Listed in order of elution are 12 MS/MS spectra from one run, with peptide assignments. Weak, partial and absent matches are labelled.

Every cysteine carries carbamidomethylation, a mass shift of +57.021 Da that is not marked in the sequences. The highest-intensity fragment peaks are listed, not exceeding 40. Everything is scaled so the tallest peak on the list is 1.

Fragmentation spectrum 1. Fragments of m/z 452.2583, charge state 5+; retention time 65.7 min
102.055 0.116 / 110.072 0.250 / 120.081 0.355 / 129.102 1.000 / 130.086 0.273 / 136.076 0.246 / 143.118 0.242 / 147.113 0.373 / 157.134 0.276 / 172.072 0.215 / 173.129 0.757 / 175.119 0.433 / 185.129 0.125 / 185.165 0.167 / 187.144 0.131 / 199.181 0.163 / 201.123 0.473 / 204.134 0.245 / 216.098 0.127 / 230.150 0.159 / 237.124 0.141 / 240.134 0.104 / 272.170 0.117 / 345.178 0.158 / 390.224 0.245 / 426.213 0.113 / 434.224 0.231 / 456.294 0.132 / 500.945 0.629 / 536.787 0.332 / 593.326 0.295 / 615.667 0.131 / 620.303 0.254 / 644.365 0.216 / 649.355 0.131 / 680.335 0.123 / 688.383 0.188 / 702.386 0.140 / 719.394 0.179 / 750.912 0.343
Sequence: ISLVTKDPPHRPHPHELVGK (fairly high)
Peak identities:
102.055 0.116 <immonium E> / 110.072 0.250 <immonium H> / 120.081 0.355 <unassigned> / 129.102 1.000 <y1-H2O> / 130.086 0.273 <y1-NH3> / 136.076 0.246 <unassigned> / 143.118 0.242 <unassigned> / 147.113 0.373 <y1> / 157.134 0.276 <unassigned> / 172.072 0.215 <unassigned> / 173.129 0.757 <a2> / 175.119 0.433 <unassigned> / 185.129 0.125 <unassigned> / 185.165 0.167 <unassigned> / 187.144 0.131 <unassigned> / 199.181 0.163 <unassigned> / 201.123 0.473 <b2> / 204.134 0.245 <y2> / 216.098 0.127 <unassigned> / 230.150 0.159 <unassigned> / 237.124 0.141 <unassigned> / 240.134 0.104 <unassigned> / 272.170 0.117 <unassigned> / 345.178 0.158 <int. TKD> / 390.224 0.245 <y7++> / 426.213 0.113 <unassigned> / 434.224 0.231 <unassigned> / 456.294 0.132 <unassigned> / 500.945 0.629 <y13+++> / 536.787 0.332 <unassigned> / 593.326 0.295 <unassigned> / 615.667 0.131 <y16+++> / 620.303 0.254 <unassigned> / 644.365 0.216 <unassigned> / 649.355 0.131 <unassigned> / 680.335 0.123 <unassigned> / 688.383 0.188 <unassigned> / 702.386 0.140 <y12++> / 719.394 0.179 <unassigned> / 750.912 0.343 <y13++>

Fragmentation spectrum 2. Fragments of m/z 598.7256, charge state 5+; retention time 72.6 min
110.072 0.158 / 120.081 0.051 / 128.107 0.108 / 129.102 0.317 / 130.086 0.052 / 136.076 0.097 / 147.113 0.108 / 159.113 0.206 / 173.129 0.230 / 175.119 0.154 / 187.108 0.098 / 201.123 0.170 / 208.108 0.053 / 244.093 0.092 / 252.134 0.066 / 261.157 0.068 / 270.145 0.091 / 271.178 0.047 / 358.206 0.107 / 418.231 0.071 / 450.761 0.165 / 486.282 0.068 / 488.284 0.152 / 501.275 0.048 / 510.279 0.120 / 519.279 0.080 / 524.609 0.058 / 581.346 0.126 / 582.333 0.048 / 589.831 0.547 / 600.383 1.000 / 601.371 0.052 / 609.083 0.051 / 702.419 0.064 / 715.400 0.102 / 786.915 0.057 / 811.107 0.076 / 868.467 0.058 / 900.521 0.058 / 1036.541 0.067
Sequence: VTSVGNPTIKPHSVPSHTLPSHPVTPSSK isolated at M+1 (fairly high)
Peak identities:
110.072 0.158 <immonium H> / 120.081 0.051 <unassigned> / 128.107 0.108 <unassigned> / 129.102 0.317 <y1-H2O> / 130.086 0.052 <y1-NH3> / 136.076 0.097 <unassigned> / 147.113 0.108 <y1> / 159.113 0.206 <unassigned> / 173.129 0.230 <a2> / 175.119 0.154 <unassigned> / 187.108 0.098 <unassigned> / 201.123 0.170 <b2> / 208.108 0.053 <unassigned> / 244.093 0.092 <unassigned> / 252.134 0.066 <unassigned> / 261.157 0.068 <unassigned> / 270.145 0.091 <b3-H2O> / 271.178 0.047 <unassigned> / 358.206 0.107 <y7++> / 418.231 0.071 <y4> / 450.761 0.165 <unassigned> / 486.282 0.068 <unassigned> / 488.284 0.152 <unassigned> / 501.275 0.048 <unassigned> / 510.279 0.120 <unassigned> / 519.279 0.080 <y5> / 524.609 0.058 <y15+++> / 581.346 0.126 <unassigned> / 582.333 0.048 <unassigned> / 589.831 0.547 <unassigned> / 600.383 1.000 <unassigned> / 601.371 0.052 <unassigned> / 609.083 0.051 <unassigned> / 702.419 0.064 <unassigned> / 715.400 0.102 <y7> / 786.915 0.057 <unassigned> / 811.107 0.076 <y23+++> / 868.467 0.058 <unassigned> / 900.521 0.058 <unassigned> / 1036.541 0.067 <y10>

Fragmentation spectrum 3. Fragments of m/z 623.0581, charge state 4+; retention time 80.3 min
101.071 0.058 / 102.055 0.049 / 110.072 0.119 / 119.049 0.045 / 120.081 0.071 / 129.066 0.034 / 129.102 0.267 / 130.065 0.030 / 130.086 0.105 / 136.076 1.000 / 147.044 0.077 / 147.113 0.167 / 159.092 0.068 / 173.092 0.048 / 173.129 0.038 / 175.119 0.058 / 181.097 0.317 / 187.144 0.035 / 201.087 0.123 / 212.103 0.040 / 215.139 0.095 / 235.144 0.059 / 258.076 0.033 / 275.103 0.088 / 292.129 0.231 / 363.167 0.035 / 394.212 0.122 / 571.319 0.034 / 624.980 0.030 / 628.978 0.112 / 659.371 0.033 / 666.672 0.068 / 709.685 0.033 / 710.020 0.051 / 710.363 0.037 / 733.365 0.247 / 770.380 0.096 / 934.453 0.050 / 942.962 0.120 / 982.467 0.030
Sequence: YQAEIPDRLVEGESDNRNQQK (fairly high)
Peak identities:
101.071 0.058 <immonium Q> / 102.055 0.049 <immonium E> / 110.072 0.119 <unassigned> / 119.049 0.045 <unassigned> / 120.081 0.071 <unassigned> / 129.066 0.034 <unassigned> / 129.102 0.267 <y1-H2O> / 130.065 0.030 <unassigned> / 130.086 0.105 <y1-NH3> / 136.076 1.000 <immonium Y> / 147.044 0.077 <unassigned> / 147.113 0.167 <y1> / 159.092 0.068 <unassigned> / 173.092 0.048 <int. AE-CO> / 173.129 0.038 <unassigned> / 175.119 0.058 <unassigned> / 181.097 0.317 <unassigned> / 187.144 0.035 <unassigned> / 201.087 0.123 <int. AE> / 212.103 0.040 <unassigned> / 215.139 0.095 <unassigned> / 235.144 0.059 <unassigned> / 258.076 0.033 <unassigned> / 275.103 0.088 <b2-NH3> / 292.129 0.231 <b2> / 363.167 0.035 <b3> / 394.212 0.122 <y6++> / 571.319 0.034 <unassigned> / 624.980 0.030 <unassigned> / 628.978 0.112 <y16+++> / 659.371 0.033 <unassigned> / 666.672 0.068 <y17+++> / 709.685 0.033 <y18+++> / 710.020 0.051 <y18+++ isotope> / 710.363 0.037 <unassigned> / 733.365 0.247 <y19+++> / 770.380 0.096 <unassigned> / 934.453 0.050 <y16-NH3++> / 942.962 0.120 <y16++> / 982.467 0.030 <unassigned>

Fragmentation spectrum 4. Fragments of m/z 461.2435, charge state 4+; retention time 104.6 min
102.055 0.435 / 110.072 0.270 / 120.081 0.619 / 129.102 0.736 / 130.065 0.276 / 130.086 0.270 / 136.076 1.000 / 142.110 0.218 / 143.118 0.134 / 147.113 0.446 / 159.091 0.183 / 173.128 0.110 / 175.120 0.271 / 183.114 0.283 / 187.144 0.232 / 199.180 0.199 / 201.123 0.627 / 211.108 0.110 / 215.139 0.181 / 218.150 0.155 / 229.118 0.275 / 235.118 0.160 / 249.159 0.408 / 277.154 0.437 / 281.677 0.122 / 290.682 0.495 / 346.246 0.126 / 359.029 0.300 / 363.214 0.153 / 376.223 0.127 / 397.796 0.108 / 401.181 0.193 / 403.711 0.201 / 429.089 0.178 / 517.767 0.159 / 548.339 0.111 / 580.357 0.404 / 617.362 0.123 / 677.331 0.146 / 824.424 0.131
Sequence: LYVWDLEVEDPHKAK (high)
Peak identities:
102.055 0.435 <immonium E> / 110.072 0.270 <immonium H> / 120.081 0.619 <unassigned> / 129.102 0.736 <y1-H2O> / 130.065 0.276 <unassigned> / 130.086 0.270 <y1-NH3> / 136.076 1.000 <immonium Y> / 142.110 0.218 <unassigned> / 143.118 0.134 <unassigned> / 147.113 0.446 <y1> / 159.091 0.183 <immonium W> / 173.128 0.110 <unassigned> / 175.120 0.271 <unassigned> / 183.114 0.283 <unassigned> / 187.144 0.232 <unassigned> / 199.180 0.199 <unassigned> / 201.123 0.627 <y2-NH3> / 211.108 0.110 <unassigned> / 215.139 0.181 <unassigned> / 218.150 0.155 <y2> / 229.118 0.275 <int. DL> / 235.118 0.160 <int. PH> / 249.159 0.408 <a2> / 277.154 0.437 <b2> / 281.677 0.122 <unassigned> / 290.682 0.495 <y5++> / 346.246 0.126 <y3> / 359.029 0.300 <unassigned> / 363.214 0.153 <int. PHK> / 376.223 0.127 <b3> / 397.796 0.108 <unassigned> / 401.181 0.193 <int. VWD> / 403.711 0.201 <y7-H2O++> / 429.089 0.178 <unassigned> / 517.767 0.159 <y9-H2O++> / 548.339 0.111 <unassigned> / 580.357 0.404 <y5> / 617.362 0.123 <unassigned> / 677.331 0.146 <b5> / 824.424 0.131 <y7>

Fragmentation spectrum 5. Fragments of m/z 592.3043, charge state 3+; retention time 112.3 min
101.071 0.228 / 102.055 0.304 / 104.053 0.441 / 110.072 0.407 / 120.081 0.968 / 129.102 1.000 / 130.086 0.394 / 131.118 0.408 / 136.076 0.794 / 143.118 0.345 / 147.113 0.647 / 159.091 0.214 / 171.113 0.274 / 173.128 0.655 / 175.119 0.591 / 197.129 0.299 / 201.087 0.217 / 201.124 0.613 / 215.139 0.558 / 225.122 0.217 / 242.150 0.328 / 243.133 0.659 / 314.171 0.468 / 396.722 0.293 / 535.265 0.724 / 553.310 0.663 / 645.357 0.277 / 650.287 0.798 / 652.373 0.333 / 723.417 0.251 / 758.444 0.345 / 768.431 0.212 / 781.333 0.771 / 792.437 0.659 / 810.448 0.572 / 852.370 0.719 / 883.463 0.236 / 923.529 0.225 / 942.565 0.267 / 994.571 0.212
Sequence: RLGPEVASLAMDSLCR (high)
Peak identities:
101.071 0.228 <unassigned> / 102.055 0.304 <immonium E> / 104.053 0.441 <immonium M> / 110.072 0.407 <unassigned> / 120.081 0.968 <unassigned> / 129.102 1.000 <unassigned> / 130.086 0.394 <unassigned> / 131.118 0.408 <unassigned> / 136.076 0.794 <unassigned> / 143.118 0.345 <unassigned> / 147.113 0.647 <unassigned> / 159.091 0.214 <unassigned> / 171.113 0.274 <unassigned> / 173.128 0.655 <unassigned> / 175.119 0.591 <y1> / 197.129 0.299 <unassigned> / 201.087 0.217 <unassigned> / 201.124 0.613 <unassigned> / 215.139 0.558 <unassigned> / 225.122 0.217 <unassigned> / 242.150 0.328 <unassigned> / 243.133 0.659 <unassigned> / 314.171 0.468 <unassigned> / 396.722 0.293 <b8-H2O++> / 535.265 0.724 <y4> / 553.310 0.663 <b5> / 645.357 0.277 <unassigned> / 650.287 0.798 <y5> / 652.373 0.333 <b6> / 723.417 0.251 <b7> / 758.444 0.345 <unassigned> / 768.431 0.212 <unassigned> / 781.333 0.771 <y6> / 792.437 0.659 <b8-H2O> / 810.448 0.572 <b8> / 852.370 0.719 <y7> / 883.463 0.236 <unassigned> / 923.529 0.225 <b9> / 942.565 0.267 <unassigned> / 994.571 0.212 <b10>

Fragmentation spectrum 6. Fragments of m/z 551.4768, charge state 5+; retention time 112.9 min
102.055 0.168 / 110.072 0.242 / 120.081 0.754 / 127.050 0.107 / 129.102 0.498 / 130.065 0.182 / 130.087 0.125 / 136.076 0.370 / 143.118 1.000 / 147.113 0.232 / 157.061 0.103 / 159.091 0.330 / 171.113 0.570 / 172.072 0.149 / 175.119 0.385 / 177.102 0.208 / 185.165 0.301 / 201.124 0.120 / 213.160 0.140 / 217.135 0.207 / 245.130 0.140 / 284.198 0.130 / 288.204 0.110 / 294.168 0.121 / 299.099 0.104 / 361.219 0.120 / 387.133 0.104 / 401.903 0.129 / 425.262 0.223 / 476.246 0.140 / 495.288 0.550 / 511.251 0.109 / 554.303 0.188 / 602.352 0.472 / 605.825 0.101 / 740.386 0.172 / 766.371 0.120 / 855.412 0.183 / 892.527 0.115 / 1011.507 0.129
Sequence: IGNSGVEEIKGHPFFEGVDWEHIR isolated at M+1 (fairly high)
Peak identities:
102.055 0.168 <immonium E> / 110.072 0.242 <immonium H> / 120.081 0.754 <immonium F> / 127.050 0.107 <unassigned> / 129.102 0.498 <unassigned> / 130.065 0.182 <unassigned> / 130.087 0.125 <unassigned> / 136.076 0.370 <unassigned> / 143.118 1.000 <a2> / 147.113 0.232 <unassigned> / 157.061 0.103 <unassigned> / 159.091 0.330 <immonium W> / 171.113 0.570 <b2> / 172.072 0.149 <int. GN> / 175.119 0.385 <y1> / 177.102 0.208 <unassigned> / 185.165 0.301 <unassigned> / 201.124 0.120 <unassigned> / 213.160 0.140 <unassigned> / 217.135 0.207 <int. PF-CO> / 245.130 0.140 <int. PF> / 284.198 0.130 <unassigned> / 288.204 0.110 <y2> / 294.168 0.121 <unassigned> / 299.099 0.104 <unassigned> / 361.219 0.120 <unassigned> / 387.133 0.104 <unassigned> / 401.903 0.129 <unassigned> / 425.262 0.223 <y3> / 476.246 0.140 <unassigned> / 495.288 0.550 <unassigned> / 511.251 0.109 <y12+++> / 554.303 0.188 <y4> / 602.352 0.472 <unassigned> / 605.825 0.101 <unassigned> / 740.386 0.172 <y5> / 766.371 0.120 <y12++> / 855.412 0.183 <y6> / 892.527 0.115 <unassigned> / 1011.507 0.129 <y8>

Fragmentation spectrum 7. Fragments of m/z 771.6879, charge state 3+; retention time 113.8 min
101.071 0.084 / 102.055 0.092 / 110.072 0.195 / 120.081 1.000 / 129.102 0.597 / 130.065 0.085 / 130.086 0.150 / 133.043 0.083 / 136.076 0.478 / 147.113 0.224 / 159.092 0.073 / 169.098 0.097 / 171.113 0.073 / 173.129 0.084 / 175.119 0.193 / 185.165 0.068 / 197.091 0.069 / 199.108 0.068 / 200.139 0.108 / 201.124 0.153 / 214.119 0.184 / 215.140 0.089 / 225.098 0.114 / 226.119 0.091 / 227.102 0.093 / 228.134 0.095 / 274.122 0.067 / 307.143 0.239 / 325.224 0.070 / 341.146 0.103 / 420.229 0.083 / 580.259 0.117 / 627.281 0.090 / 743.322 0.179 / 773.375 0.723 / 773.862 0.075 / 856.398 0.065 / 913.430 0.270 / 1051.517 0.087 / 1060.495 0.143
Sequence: VNSGNKYNDNFFGLYCICK (high)
Peak identities:
101.071 0.084 <unassigned> / 102.055 0.092 <unassigned> / 110.072 0.195 <unassigned> / 120.081 1.000 <immonium F> / 129.102 0.597 <y1-H2O> / 130.065 0.085 <unassigned> / 130.086 0.150 <y1-NH3> / 133.043 0.083 <immonium C(cam)> / 136.076 0.478 <immonium Y> / 147.113 0.224 <y1> / 159.092 0.073 <unassigned> / 169.098 0.097 <unassigned> / 171.113 0.073 <int. GL> / 173.129 0.084 <unassigned> / 175.119 0.193 <unassigned> / 185.165 0.068 <unassigned> / 197.091 0.069 <b2-NH3> / 199.108 0.068 <unassigned> / 200.139 0.108 <unassigned> / 201.124 0.153 <unassigned> / 214.119 0.184 <b2> / 215.140 0.089 <unassigned> / 225.098 0.114 <unassigned> / 226.119 0.091 <unassigned> / 227.102 0.093 <unassigned> / 228.134 0.095 <unassigned> / 274.122 0.067 <int. CI> / 307.143 0.239 <y2> / 325.224 0.070 <unassigned> / 341.146 0.103 <b4-NH3> / 420.229 0.083 <y3> / 580.259 0.117 <y4> / 627.281 0.090 <b11++> / 743.322 0.179 <y5> / 773.375 0.723 <unassigned> / 773.862 0.075 <unassigned> / 856.398 0.065 <unassigned> / 913.430 0.270 <y7> / 1051.517 0.087 <unassigned> / 1060.495 0.143 <y8>

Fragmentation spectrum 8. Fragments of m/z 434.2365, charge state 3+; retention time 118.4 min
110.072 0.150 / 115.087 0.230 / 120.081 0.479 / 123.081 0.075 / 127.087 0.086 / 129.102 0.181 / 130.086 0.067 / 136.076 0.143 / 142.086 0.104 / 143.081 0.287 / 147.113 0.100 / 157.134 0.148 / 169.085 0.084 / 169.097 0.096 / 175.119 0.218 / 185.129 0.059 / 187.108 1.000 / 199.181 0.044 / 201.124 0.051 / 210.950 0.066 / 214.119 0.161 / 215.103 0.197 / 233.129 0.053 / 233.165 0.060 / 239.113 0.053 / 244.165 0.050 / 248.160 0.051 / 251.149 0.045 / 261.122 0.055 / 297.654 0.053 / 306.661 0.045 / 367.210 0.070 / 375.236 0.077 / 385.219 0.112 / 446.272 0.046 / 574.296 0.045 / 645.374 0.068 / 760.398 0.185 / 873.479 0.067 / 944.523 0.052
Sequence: DVAAALDFLHTK (high)
Peak identities:
110.072 0.150 <immonium H> / 115.087 0.230 <int. AA-CO> / 120.081 0.479 <immonium F> / 123.081 0.075 <unassigned> / 127.087 0.086 <unassigned> / 129.102 0.181 <y1-H2O> / 130.086 0.067 <y1-NH3> / 136.076 0.143 <unassigned> / 142.086 0.104 <unassigned> / 143.081 0.287 <int. AA> / 147.113 0.100 <y1> / 157.134 0.148 <int. AL-CO> / 169.085 0.084 <unassigned> / 169.097 0.096 <unassigned> / 175.119 0.218 <unassigned> / 185.129 0.059 <int. AL> / 187.108 1.000 <a2> / 199.181 0.044 <unassigned> / 201.124 0.051 <unassigned> / 210.950 0.066 <unassigned> / 214.119 0.161 <int. AAA> / 215.103 0.197 <b2> / 233.129 0.053 <unassigned> / 233.165 0.060 <unassigned> / 239.113 0.053 <int. HT> / 244.165 0.050 <unassigned> / 248.160 0.051 <y2> / 251.149 0.045 <int. LH> / 261.122 0.055 <unassigned> / 297.654 0.053 <unassigned> / 306.661 0.045 <unassigned> / 367.210 0.070 <y3-H2O> / 375.236 0.077 <unassigned> / 385.219 0.112 <y3> / 446.272 0.046 <unassigned> / 574.296 0.045 <unassigned> / 645.374 0.068 <y5> / 760.398 0.185 <y6> / 873.479 0.067 <y7> / 944.523 0.052 <y8>

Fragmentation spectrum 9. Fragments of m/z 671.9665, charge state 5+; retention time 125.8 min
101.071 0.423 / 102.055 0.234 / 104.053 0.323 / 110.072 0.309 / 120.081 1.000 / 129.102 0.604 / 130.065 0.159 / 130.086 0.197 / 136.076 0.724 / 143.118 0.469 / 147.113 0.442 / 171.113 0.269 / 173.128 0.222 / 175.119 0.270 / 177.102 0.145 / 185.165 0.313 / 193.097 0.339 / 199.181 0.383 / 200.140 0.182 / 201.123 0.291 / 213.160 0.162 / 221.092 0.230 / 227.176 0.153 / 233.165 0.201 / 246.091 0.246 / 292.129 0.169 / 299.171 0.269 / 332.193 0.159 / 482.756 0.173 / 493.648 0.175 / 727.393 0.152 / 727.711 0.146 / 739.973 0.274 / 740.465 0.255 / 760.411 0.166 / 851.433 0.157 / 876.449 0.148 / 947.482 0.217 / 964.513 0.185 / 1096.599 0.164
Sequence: KLHDEDLLLVEGM(ox)SVPKDEAVGALHLIQAAK (low)
Peak identities:
101.071 0.423 <immonium Q> / 102.055 0.234 <immonium E> / 104.053 0.323 <immonium M> / 110.072 0.309 <immonium H> / 120.081 1.000 <unassigned> / 129.102 0.604 <y1-H2O> / 130.065 0.159 <unassigned> / 130.086 0.197 <y1-NH3> / 136.076 0.724 <unassigned> / 143.118 0.469 <unassigned> / 147.113 0.442 <y1> / 171.113 0.269 <unassigned> / 173.128 0.222 <unassigned> / 175.119 0.270 <unassigned> / 177.102 0.145 <unassigned> / 185.165 0.313 <unassigned> / 193.097 0.339 <unassigned> / 199.181 0.383 <unassigned> / 200.140 0.182 <y2-H2O> / 201.123 0.291 <y2-NH3> / 213.160 0.162 <unassigned> / 221.092 0.230 <unassigned> / 227.176 0.153 <unassigned> / 233.165 0.201 <unassigned> / 246.091 0.246 <unassigned> / 292.129 0.169 <unassigned> / 299.171 0.269 <int. AVGA> / 332.193 0.159 <unassigned> / 482.756 0.173 <b8++> / 493.648 0.175 <unassigned> / 727.393 0.152 <y21+++> / 727.711 0.146 <unassigned> / 739.973 0.274 <unassigned> / 740.465 0.255 <unassigned> / 760.411 0.166 <y22+++> / 851.433 0.157 <b7> / 876.449 0.148 <unassigned> / 947.482 0.217 <b8-NH3> / 964.513 0.185 <b8> / 1096.599 0.164 <unassigned>

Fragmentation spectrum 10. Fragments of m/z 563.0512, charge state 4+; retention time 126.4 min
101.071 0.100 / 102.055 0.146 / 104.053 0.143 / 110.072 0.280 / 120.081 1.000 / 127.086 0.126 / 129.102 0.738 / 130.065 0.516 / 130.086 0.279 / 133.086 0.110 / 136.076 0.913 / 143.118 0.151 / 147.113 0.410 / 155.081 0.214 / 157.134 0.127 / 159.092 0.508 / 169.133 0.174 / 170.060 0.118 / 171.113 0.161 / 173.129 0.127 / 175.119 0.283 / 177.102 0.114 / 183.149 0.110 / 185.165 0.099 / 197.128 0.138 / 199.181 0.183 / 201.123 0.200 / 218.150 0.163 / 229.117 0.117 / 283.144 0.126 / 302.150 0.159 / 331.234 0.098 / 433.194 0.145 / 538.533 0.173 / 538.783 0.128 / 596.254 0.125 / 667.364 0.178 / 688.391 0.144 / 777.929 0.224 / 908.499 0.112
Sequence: VPGFMYPVKEHYLEDILAK (fairly high)
Peak identities:
101.071 0.100 <unassigned> / 102.055 0.146 <immonium E> / 104.053 0.143 <immonium M> / 110.072 0.280 <immonium H> / 120.081 1.000 <immonium F> / 127.086 0.126 <int. PG-CO> / 129.102 0.738 <y1-H2O> / 130.065 0.516 <unassigned> / 130.086 0.279 <y1-NH3> / 133.086 0.110 <unassigned> / 136.076 0.913 <immonium Y> / 143.118 0.151 <unassigned> / 147.113 0.410 <y1> / 155.081 0.214 <int. PG> / 157.134 0.127 <unassigned> / 159.092 0.508 <unassigned> / 169.133 0.174 <a2> / 170.060 0.118 <unassigned> / 171.113 0.161 <unassigned> / 173.129 0.127 <unassigned> / 175.119 0.283 <unassigned> / 177.102 0.114 <unassigned> / 183.149 0.110 <unassigned> / 185.165 0.099 <unassigned> / 197.128 0.138 <b2> / 199.181 0.183 <unassigned> / 201.123 0.200 <y2-NH3> / 218.150 0.163 <y2> / 229.117 0.117 <int. DI> / 283.144 0.126 <unassigned> / 302.150 0.159 <int. PGF> / 331.234 0.098 <y3> / 433.194 0.145 <int. PGFM> / 538.533 0.173 <unassigned> / 538.783 0.128 <unassigned> / 596.254 0.125 <int. PGFMY> / 667.364 0.178 <unassigned> / 688.391 0.144 <y6> / 777.929 0.224 <y13++> / 908.499 0.112 <unassigned>

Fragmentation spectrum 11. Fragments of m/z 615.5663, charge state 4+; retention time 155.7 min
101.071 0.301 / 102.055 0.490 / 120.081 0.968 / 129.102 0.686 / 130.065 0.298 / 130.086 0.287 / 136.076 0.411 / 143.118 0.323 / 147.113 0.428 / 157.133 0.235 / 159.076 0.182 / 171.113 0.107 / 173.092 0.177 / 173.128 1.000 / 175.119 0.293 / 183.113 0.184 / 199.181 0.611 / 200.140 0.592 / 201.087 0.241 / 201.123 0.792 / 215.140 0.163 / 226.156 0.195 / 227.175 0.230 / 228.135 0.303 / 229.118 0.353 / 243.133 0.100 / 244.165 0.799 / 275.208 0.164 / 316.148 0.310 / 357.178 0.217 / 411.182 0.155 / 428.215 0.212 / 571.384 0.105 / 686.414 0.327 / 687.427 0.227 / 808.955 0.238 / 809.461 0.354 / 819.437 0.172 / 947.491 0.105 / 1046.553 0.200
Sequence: TVDLQDAEEAVELVQYAYFKK (fairly high)
Peak identities:
101.071 0.301 <immonium Q> / 102.055 0.490 <immonium E> / 120.081 0.968 <immonium F> / 129.102 0.686 <y1-H2O> / 130.065 0.298 <unassigned> / 130.086 0.287 <y1-NH3> / 136.076 0.411 <immonium Y> / 143.118 0.323 <unassigned> / 147.113 0.428 <y1> / 157.133 0.235 <unassigned> / 159.076 0.182 <unassigned> / 171.113 0.107 <unassigned> / 173.092 0.177 <unassigned> / 173.128 1.000 <a2> / 175.119 0.293 <unassigned> / 183.113 0.184 <b2-H2O> / 199.181 0.611 <unassigned> / 200.140 0.592 <unassigned> / 201.087 0.241 <unassigned> / 201.123 0.792 <b2> / 215.140 0.163 <unassigned> / 226.156 0.195 <unassigned> / 227.175 0.230 <unassigned> / 228.135 0.303 <unassigned> / 229.118 0.353 <unassigned> / 243.133 0.100 <unassigned> / 244.165 0.799 <unassigned> / 275.208 0.164 <y2> / 316.148 0.310 <b3> / 357.178 0.217 <int. DLQ> / 411.182 0.155 <unassigned> / 428.215 0.212 <int. LQDA> / 571.384 0.105 <unassigned> / 686.414 0.327 <unassigned> / 687.427 0.227 <unassigned> / 808.955 0.238 <unassigned> / 809.461 0.354 <unassigned> / 819.437 0.172 <y6> / 947.491 0.105 <y7> / 1046.553 0.200 <y8>

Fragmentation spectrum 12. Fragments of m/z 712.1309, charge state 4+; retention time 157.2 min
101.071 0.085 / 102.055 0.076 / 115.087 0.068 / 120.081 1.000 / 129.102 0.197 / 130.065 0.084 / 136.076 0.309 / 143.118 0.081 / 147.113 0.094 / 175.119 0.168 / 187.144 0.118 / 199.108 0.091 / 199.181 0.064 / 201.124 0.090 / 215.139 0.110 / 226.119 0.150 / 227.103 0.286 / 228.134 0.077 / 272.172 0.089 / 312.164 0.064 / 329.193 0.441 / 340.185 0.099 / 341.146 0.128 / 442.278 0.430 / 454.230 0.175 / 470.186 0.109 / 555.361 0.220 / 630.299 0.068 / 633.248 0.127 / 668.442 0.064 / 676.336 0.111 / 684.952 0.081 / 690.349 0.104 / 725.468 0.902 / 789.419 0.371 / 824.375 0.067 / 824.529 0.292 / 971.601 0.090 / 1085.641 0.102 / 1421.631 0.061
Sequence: VSDKVM(ox)IPQDEYPEINFVGLLIGPR (high)
Peak identities:
101.071 0.085 <immonium Q> / 102.055 0.076 <immonium E> / 115.087 0.068 <unassigned> / 120.081 1.000 <immonium F> / 129.102 0.197 <unassigned> / 130.065 0.084 <unassigned> / 136.076 0.309 <immonium Y> / 143.118 0.081 <unassigned> / 147.113 0.094 <unassigned> / 175.119 0.168 <y1> / 187.144 0.118 <unassigned> / 199.108 0.091 <int. PE-CO> / 199.181 0.064 <unassigned> / 201.124 0.090 <unassigned> / 215.139 0.110 <unassigned> / 226.119 0.150 <int. PQ> / 227.103 0.286 <int. PE> / 228.134 0.077 <int. IN> / 272.172 0.089 <y2> / 312.164 0.064 <y3-NH3> / 329.193 0.441 <y3> / 340.185 0.099 <int. PEI> / 341.146 0.128 <int. PQD> / 442.278 0.430 <y4> / 454.230 0.175 <int. IPQD> / 470.186 0.109 <int. PQDE> / 555.361 0.220 <y5> / 630.299 0.068 <unassigned> / 633.248 0.127 <int. PQDEY> / 668.442 0.064 <y6> / 676.336 0.111 <b6> / 684.952 0.081 <unassigned> / 690.349 0.104 <unassigned> / 725.468 0.902 <y7> / 789.419 0.371 <b7> / 824.375 0.067 <b14++> / 824.529 0.292 <y8> / 971.601 0.090 <y9> / 1085.641 0.102 <y10> / 1421.631 0.061 <unassigned>

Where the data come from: Sampled organism(s): Homo sapiens. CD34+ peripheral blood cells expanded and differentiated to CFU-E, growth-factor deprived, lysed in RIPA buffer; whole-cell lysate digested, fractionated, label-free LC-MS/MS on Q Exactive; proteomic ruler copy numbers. Experimental condition: strain: primary erythroid progenitor (CFU-E) cells; material: whole cell lysate; clinical group: healthy donor; treatment: unstimulated, growth factor deprived; method: label-free LC-MS/MS, Q Exactive. The sample was digested using trypsin. These are HCD spectra.